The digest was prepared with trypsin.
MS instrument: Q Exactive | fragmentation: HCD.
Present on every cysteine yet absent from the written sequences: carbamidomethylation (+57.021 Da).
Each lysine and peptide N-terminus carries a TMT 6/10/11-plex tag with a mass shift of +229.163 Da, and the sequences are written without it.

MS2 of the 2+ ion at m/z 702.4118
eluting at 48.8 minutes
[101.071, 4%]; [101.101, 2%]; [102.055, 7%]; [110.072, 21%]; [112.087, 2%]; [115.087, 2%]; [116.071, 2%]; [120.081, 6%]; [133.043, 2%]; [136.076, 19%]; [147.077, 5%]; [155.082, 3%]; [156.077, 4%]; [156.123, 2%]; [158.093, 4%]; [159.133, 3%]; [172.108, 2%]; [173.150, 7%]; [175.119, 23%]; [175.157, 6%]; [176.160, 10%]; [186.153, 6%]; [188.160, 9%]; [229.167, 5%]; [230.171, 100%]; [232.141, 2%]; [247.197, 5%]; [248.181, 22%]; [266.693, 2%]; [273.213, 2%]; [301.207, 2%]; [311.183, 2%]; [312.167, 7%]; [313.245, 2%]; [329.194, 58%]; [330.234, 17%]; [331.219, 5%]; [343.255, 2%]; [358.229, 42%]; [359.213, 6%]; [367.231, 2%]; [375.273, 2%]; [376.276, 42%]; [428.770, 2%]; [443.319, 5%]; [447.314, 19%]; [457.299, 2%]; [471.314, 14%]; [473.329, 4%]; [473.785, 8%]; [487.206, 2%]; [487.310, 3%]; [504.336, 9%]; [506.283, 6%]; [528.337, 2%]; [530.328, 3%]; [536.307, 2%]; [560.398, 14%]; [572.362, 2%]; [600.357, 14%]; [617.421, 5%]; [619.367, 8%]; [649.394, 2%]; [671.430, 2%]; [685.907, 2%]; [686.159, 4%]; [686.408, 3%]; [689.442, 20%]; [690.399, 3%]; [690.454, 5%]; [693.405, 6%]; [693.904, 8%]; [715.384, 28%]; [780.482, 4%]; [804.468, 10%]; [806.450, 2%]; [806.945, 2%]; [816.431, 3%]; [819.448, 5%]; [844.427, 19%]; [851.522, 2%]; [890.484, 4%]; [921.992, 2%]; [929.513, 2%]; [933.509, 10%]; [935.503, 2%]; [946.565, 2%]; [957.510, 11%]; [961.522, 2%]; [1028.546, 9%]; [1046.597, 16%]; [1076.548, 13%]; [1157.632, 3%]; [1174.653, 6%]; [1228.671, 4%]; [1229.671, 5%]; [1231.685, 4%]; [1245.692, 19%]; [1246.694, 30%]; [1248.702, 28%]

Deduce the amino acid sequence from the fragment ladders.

For precursor m/z 702.4118 and charge 2+: neutral mass 1402.809 Da.

Start at 19.018 (water plus a proton) and follow the y series from the C-terminus:
y1 376.276: +357.258 = K(+229.16)
y2 447.314: +71.038 = A
y3 560.398: +113.084 = L/I
y4 689.442: +129.044 = E
y5 804.468: +115.026 = D
y6 933.509: +129.041 = E
y7 1046.597: +113.088 = L/I
The whole peptide (MH+) lies 357.22 above the last y ion, matching Q with the terminal +229.16

b ions, from the N-terminus, starting at a proton (1.007):
b1 358.229: +357.222 = Q with the terminal +229.16
b2 471.314: +113.085 = L/I
b3 600.357: +129.043 = E
b4 715.384: +115.027 = D
b5 844.427: +129.043 = E
b6 957.510: +113.083 = L/I
b7 1028.546: +71.036 = A
Last b ion to MH+ minus water: 357.26 = K(+229.16)

Matched to QLEDELAK, 1402.807 Da calc. The masses do not tell L from I, so that choice is not read from the ladders.

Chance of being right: 0.99
Annotated peaks: 376.276 is y1, 447.314 is y2, 560.398 is y3, 689.442 is y4, 804.468 is y5, 933.509 is y6, 1046.597 is y7, 358.229 is b1, 471.314 is b2, 600.357 is b3, 715.384 is b4, 844.427 is b5, 957.510 is b6, 1028.546 is b7, 671.430 is y4-H2O, 330.234 is a1, 443.319 is a2, 572.362 is a3, 816.431 is a5, 929.513 is a6, 693.405 is p-H2O 2+, 693.904 is p-NH3 2+, 487.206 is int LEDE, 101.071 is immonium Q, 102.055 is immonium E, 230.171 is whole tag